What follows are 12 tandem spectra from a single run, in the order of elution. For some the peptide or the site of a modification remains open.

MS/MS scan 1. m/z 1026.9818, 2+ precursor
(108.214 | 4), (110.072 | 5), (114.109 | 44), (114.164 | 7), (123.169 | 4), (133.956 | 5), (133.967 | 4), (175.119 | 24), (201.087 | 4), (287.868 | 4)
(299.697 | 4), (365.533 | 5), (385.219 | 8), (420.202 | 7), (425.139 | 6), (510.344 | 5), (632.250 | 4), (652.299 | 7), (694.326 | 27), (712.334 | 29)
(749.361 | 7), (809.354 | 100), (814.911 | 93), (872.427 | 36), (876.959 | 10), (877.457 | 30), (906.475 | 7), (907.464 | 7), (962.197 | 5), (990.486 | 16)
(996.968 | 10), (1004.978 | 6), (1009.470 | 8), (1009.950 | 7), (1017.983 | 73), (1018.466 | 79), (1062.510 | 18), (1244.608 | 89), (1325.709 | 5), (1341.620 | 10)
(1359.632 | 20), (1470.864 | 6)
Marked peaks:
b7	809.35
y13 2+	814.91
y10	1244.61
p-NH3 2+	1018.47
p-H2O 2+	1017.98
y14 2+	872.43
b6	694.33
y1	175.12
y11	1359.63
y11-H2O	1341.62
internal DLR	385.22
y6	749.36
y3	420.20
b4	425.14
immonium H	110.07
Top hit: HGDDLRN(deam)TKHEISEMNR
Certainty: 0.90

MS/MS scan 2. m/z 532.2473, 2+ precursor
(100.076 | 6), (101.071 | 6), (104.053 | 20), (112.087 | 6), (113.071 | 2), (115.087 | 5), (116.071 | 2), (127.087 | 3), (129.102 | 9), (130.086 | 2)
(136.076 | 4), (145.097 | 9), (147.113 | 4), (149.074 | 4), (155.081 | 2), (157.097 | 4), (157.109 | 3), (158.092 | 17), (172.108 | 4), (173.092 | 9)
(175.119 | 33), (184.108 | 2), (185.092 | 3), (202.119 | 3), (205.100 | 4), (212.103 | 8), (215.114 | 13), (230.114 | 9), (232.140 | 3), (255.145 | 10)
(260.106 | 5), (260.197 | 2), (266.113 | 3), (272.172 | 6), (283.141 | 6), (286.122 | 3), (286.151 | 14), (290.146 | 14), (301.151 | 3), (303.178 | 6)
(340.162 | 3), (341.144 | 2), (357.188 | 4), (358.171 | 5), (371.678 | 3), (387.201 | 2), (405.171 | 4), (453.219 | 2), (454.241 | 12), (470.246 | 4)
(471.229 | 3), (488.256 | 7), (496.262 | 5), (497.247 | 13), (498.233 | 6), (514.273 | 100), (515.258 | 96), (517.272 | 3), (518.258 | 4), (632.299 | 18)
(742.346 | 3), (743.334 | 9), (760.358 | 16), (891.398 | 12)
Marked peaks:
y1	175.12
immonium M	104.05
y5	632.30
y1-NH3	158.09
y6	760.36
y2	290.15
y7	891.40
a2	145.10
y6-NH3	743.33
b2	173.09
immonium Q	101.07
immonium R-NH3	112.09
y3	405.17
y4	518.26
y6-H2O	742.35
y6-H2O 2+	371.68
y1-H2O	157.11
b3-H2O	286.12
b2-H2O	155.08
Top hit: ATMQNLN(deam)DR
Certainty: 0.98

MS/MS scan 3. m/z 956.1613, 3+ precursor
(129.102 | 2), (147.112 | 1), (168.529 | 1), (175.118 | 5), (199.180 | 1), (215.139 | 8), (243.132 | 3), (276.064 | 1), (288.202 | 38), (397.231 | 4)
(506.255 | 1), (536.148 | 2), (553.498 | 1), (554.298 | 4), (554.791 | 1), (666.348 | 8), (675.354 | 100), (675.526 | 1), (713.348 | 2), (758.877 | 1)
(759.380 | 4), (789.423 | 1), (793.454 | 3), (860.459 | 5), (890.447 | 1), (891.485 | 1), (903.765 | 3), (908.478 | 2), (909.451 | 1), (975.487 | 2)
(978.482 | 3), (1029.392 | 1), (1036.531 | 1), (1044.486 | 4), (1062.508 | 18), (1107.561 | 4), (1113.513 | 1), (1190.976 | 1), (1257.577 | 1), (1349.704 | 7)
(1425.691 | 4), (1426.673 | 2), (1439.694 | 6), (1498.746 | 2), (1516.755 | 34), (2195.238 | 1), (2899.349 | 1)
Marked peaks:
y11 2+	675.35
y2	288.20
y11-H2O 2+	666.35
internal IE-CO	215.14
y11	1349.70
y1	175.12
b13 2+	759.38
internal IE	243.13
y16-NH3 2+	975.49
y13 2+	789.42
y8 2+	506.26
Top hit: DSLDIEVKQNFIDPLQN(deam)LHDKDLR
Certainty: 0.50
Other candidates: none of these (0.50)

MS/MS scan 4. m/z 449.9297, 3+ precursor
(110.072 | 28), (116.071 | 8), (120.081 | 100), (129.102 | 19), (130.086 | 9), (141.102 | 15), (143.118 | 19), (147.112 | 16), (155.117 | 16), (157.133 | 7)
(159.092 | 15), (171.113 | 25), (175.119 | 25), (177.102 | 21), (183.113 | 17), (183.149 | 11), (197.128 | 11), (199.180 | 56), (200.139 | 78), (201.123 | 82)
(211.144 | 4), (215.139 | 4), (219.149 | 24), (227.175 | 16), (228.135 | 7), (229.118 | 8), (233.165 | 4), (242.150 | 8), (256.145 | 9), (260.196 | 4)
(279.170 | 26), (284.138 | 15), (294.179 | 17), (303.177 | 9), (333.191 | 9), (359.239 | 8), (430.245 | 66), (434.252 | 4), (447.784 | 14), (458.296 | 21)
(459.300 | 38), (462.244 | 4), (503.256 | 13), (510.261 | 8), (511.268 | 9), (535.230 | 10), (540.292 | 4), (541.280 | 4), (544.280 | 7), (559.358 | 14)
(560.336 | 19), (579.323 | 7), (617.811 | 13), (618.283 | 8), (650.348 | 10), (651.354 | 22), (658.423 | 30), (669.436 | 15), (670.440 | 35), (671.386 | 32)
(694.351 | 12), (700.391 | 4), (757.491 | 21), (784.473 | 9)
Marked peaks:
a2	201.12
y6	658.42
immonium H	110.07
y1	175.12
y7	757.49
y11 2+	560.34
y5	559.36
y3	359.24
b2	229.12
Top hit: DLGPAHVVTVIAR
Certainty: 0.95

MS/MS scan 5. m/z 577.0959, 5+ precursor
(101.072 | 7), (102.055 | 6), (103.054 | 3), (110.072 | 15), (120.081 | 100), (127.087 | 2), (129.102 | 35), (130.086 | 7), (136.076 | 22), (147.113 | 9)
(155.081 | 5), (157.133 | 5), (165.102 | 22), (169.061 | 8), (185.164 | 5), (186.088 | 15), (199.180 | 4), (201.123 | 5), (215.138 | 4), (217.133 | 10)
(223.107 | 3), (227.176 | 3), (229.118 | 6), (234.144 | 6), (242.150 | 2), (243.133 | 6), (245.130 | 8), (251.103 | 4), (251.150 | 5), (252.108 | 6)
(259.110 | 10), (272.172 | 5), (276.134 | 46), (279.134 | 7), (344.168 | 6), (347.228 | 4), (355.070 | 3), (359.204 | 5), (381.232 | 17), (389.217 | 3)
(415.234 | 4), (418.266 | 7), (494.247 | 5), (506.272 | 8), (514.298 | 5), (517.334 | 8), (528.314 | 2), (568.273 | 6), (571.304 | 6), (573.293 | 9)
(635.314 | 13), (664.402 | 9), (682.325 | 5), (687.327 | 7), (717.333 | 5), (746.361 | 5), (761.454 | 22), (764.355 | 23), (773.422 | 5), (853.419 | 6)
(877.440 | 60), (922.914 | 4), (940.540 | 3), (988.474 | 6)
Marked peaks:
immonium F	120.08
y1-H2O	129.10
y7	761.45
y7 2+	381.23
b2	186.09
immonium H	110.07
b5	573.29
y1	147.11
y6	664.40
y5	517.33
b2-NH3	169.06
y4	418.27
y1-NH3	130.09
b6	687.33
immonium Q	101.07
b6 2+	344.17
y2	234.14
immonium E	102.06
y4-NH3 2+	201.12
y3	347.23
internal PFVA	415.23
b16 2+	922.91
internal PFVAL	528.31
Top hit: GQLHHNPGEETRLEMDKFPFVALSK via the M+1 peak
Certainty: 0.90

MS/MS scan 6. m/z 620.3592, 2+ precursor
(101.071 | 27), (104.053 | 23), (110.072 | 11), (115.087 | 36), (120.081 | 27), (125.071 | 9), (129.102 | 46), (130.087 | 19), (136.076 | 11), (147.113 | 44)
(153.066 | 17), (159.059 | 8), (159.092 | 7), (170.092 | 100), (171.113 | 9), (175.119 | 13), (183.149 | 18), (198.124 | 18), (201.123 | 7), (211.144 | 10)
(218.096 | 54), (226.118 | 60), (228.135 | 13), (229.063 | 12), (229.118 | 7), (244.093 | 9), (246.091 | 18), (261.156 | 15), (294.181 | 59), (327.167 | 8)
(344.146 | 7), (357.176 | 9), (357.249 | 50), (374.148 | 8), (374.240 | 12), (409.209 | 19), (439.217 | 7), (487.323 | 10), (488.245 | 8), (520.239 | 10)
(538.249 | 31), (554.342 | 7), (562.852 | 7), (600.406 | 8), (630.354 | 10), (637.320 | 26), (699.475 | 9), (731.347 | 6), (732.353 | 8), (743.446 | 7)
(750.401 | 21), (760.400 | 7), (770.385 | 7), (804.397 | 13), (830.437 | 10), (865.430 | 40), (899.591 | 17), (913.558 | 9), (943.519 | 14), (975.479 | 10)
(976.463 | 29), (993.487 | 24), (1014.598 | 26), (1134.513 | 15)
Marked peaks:
b2	226.12
y3	357.25
y1-H2O	129.10
y1	147.11
immonium Q	101.07
y9	1014.60
y1-NH3	130.09
a2	198.12
y8	913.56
b3	327.17
b7	770.39
y6	743.45
Top hit: PQTGLC(cam)LLPLK
Certainty: 0.99

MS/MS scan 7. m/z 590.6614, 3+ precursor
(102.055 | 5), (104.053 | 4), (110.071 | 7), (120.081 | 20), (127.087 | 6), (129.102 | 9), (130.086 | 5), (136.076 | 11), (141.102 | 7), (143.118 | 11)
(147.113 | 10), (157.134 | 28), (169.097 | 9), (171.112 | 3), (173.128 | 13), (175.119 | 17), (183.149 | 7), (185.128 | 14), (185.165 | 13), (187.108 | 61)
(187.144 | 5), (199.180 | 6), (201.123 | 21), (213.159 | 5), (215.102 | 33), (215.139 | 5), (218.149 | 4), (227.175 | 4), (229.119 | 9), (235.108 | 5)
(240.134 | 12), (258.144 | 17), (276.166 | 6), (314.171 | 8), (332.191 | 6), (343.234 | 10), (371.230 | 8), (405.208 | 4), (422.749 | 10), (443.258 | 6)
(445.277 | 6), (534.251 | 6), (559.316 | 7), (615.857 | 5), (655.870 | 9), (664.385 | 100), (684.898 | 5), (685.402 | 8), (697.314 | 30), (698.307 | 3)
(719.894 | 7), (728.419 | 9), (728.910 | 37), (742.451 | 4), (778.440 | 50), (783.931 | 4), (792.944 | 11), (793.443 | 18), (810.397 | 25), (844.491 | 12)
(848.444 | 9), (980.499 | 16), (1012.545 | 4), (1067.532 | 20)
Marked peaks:
y10 2+	664.39
a2	187.11
y12 2+	778.44
y11 2+	728.91
b2	215.10
internal VE-CO	201.12
y1	175.12
immonium Y	136.08
internal VE	229.12
y10-NH3 2+	655.87
y6	848.44
b3	314.17
y8 2+	559.32
y11-H2O 2+	719.89
internal LL-CO	199.18
immonium E	102.06
y9 2+	615.86
internal LL	227.18
Top hit: DVVEPLLRPQWYVR
Certainty: 0.90

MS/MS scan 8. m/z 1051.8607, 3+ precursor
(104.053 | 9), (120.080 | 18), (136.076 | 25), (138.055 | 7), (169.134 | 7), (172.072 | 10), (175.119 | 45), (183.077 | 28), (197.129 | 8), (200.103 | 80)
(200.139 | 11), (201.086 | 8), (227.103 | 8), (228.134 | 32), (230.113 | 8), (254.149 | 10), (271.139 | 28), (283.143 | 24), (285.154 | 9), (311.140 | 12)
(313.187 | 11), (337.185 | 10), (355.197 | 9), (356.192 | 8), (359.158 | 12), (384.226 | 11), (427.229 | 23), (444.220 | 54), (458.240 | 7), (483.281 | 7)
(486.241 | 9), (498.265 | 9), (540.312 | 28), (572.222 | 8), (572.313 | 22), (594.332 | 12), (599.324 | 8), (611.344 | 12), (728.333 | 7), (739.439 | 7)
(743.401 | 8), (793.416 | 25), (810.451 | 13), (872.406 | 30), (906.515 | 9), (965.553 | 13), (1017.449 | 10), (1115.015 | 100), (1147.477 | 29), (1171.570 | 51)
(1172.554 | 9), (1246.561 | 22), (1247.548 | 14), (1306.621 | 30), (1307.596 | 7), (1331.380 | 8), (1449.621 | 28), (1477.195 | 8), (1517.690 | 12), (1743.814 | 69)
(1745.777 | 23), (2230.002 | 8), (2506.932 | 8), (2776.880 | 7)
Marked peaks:
b6	427.23
y2-H2O	200.14
b4	285.15
b7	498.27
b5	356.19
Top hit: AAAAAAAAAAAAAAAGAGAGAKQTPADGEASGESEPAK via the M+2 peak
Certainty: 0.35
Other candidates: AAAAAAAAAAAAAAAGAGAGAKQ(deam)TPADGEASGESEPAK via the M+1 peak (0.20); VREVEVVPSNM(ox)WGGQGLLGASVRFC(cam)SFR (0.15); none of these (0.30)

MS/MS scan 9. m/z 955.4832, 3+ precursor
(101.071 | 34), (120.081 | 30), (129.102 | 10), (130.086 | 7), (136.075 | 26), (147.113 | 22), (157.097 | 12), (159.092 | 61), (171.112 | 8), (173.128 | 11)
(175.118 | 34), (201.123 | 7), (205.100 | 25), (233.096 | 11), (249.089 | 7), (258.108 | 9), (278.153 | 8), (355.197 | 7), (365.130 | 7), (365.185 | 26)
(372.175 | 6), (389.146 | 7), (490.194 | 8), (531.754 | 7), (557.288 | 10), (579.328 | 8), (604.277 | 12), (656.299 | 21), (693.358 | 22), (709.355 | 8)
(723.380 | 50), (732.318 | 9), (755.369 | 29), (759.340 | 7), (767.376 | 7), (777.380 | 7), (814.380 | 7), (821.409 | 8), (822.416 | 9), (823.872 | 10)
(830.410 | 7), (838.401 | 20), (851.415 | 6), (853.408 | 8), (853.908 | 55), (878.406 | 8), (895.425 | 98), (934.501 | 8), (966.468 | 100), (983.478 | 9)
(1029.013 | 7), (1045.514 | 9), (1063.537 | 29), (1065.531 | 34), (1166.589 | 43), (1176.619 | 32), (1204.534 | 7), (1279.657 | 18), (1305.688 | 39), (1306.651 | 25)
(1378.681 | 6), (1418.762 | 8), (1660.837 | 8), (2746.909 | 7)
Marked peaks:
y11	1305.69
immonium Q	101.07
y10	1176.62
y9	1063.54
y3	365.19
y1	147.11
y6	693.36
y1-H2O	129.10
y14-H2O 2+	822.42
y7	821.41
y12	1418.76
y2	278.15
y8	934.50
y1-NH3	130.09
Top hit: SEISELRRTMQN(deam)LEIELQSQLSMK
Certainty: 0.60
Other candidates: SEISELRRTMQ(deam)NLEIELQSQLSMK (0.15); SEISELRRTMQNLEIELQSQLSMK via the M+1 peak (0.15)
A deamidated peptide is hard to tell from a heavier isotope of the unmodified one.

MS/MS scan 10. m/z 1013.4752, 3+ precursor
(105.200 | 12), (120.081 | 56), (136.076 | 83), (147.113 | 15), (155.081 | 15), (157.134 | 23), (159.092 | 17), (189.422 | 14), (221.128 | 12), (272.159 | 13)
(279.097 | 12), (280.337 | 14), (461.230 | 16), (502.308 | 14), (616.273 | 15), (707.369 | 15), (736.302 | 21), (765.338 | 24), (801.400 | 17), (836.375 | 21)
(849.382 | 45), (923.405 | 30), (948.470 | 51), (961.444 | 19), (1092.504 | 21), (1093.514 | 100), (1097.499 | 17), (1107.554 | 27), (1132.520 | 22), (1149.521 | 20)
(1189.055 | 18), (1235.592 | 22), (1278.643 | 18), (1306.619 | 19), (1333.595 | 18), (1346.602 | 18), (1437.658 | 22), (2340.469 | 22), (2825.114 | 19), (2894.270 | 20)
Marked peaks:
y10	1093.51
immonium F	120.08
y8	923.41
y6	765.34
b9	1092.50
y7	836.38
b10	1149.52
b8	961.44
y12	1306.62
b12	1333.60
immonium W	159.09
y1	147.11
internal LSA	272.16
Top hit: HLMSFLTMMGPSPDWNVGLSAEDLC(cam)TK via the M+1 peak
Certainty: 0.90

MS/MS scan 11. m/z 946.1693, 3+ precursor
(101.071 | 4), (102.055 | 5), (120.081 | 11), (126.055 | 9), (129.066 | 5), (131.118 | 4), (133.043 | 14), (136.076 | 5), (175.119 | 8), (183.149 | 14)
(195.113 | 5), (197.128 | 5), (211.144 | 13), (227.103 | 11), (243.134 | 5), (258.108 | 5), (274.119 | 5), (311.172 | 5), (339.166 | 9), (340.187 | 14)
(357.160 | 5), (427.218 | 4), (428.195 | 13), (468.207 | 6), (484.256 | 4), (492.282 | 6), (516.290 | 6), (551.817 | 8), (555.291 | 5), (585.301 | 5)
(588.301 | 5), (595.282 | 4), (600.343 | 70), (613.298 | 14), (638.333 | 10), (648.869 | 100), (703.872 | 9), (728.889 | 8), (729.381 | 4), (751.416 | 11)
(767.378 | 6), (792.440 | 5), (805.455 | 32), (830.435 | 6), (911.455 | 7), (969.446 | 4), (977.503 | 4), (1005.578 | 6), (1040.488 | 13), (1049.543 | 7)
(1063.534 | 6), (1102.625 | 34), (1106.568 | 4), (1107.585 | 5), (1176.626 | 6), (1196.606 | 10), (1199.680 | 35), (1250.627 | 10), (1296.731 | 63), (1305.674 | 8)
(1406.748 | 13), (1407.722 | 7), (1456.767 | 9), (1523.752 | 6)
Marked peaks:
immonium F	120.08
y11	1305.67
y9	1063.53
b14 2+	830.44
y10	1176.63
b10 2+	588.30
immonium E	102.06
immonium Q	101.07
b19-H2O 2+	1106.57
Top hit: SEVTDLRRAFQNLEIELQSQLAM(ox)K via the M+1 peak
Certainty: 0.35
Other candidates: none of these (0.65)

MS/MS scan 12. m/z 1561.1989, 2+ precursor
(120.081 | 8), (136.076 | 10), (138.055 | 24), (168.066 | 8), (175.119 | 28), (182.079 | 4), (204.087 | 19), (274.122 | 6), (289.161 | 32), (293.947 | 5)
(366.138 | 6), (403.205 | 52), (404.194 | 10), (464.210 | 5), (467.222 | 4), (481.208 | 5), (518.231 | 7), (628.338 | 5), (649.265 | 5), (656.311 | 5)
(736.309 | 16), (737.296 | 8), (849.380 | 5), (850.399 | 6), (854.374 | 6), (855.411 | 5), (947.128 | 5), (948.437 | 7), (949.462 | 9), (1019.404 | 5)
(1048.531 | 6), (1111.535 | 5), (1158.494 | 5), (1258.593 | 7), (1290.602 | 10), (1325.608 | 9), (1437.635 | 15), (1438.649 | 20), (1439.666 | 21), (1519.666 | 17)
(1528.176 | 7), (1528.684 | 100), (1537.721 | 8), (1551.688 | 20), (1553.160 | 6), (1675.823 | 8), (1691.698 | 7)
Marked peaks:
y3	403.21
y2	289.16
y1	175.12
y6	736.31
immonium F	120.08
y4	518.23
b7	854.37
y7	849.38
internal FFDA	481.21
y5	649.27
Top hit: MFFDAELSQM(ox)QTHVSDTSVVLSMDNNR via the M+3 peak
Certainty: 0.65
Other candidates: MFFDAELSQM(ox)Q(deam)THVSDTSVVLSMDNNR via the M+2 peak (0.05); MFFDAELSQM(ox)QTHVSDTSVVLSMDN(deam)NR via the M+2 peak (0.05); MFFDAELSQ(deam)M(ox)QTHVSDTSVVLSMDNNR via the M+2 peak (0.05); none of these (0.20)
A deamidated peptide is hard to tell from a heavier isotope of the unmodified one.

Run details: Species sampled: Homo sapiens. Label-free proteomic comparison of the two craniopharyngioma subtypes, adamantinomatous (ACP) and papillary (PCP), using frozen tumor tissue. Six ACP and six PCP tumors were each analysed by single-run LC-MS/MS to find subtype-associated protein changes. Experimental condition: material: tumor tissue; clinical group: adamantinomatous craniopharyngioma. The digest was prepared with trypsin. Precursors were fragmented using HCD; instrument: Q Exactive Plus.